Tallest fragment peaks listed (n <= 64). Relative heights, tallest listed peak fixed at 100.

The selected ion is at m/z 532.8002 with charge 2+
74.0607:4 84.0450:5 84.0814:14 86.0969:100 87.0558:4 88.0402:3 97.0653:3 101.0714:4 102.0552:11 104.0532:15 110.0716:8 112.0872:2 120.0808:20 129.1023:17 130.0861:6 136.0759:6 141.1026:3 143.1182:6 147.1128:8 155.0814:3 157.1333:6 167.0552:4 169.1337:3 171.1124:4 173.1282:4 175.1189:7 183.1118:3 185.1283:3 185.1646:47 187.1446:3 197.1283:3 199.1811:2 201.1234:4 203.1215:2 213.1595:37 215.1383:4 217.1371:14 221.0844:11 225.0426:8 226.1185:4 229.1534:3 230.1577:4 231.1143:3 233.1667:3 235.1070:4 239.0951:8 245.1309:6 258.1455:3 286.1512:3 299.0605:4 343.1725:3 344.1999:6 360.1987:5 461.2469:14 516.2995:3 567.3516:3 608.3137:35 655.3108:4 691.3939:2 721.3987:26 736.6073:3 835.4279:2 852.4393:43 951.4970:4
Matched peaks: y1 at 175.1189; y3 at 360.1987; y4 at 461.2469; y5 at 608.3137; y6 at 721.3987; y7 at 852.4393; b2 at 213.1595; b3 at 344.1999; y2-NH3 at 286.1512; y3-NH3 at 343.1725; a2 at 185.1646; int(VM-CO) at 203.1215; int(ML-CO) at 217.1371; int(VM) at 231.1143; int(ML) at 245.1309; immonium T at 74.0607; immonium Q-NH3 at 84.0450; immonium L/I at 86.0969; immonium Q at 101.0714; immonium M at 104.0532; immonium R-NH3 at 112.0872; immonium F at 120.0808
Proposed peptide: LVMLFTGQR
P(correct): 99%
Molecular formula: C48H81N13O12S | Calculated monoisotopic mass: 1063.5848 Da | Error: +0.9 ppm | Backbone bonds with an ion: 6 of 8 | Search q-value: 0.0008 | Source protein: Lysine--tRNA ligase (lysS, E6MJB6) | Organism: Pseudoramibacter alactolyticus

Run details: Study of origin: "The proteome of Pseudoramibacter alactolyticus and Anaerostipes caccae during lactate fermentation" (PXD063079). The study's record names Anaerostipes caccae and Pseudoramibacter alactolyticus. Experimental condition: material: cells; time: mid-exponential phase. Peptides were produced with trypsin as the protease. Measured on Q Exactive (HCD).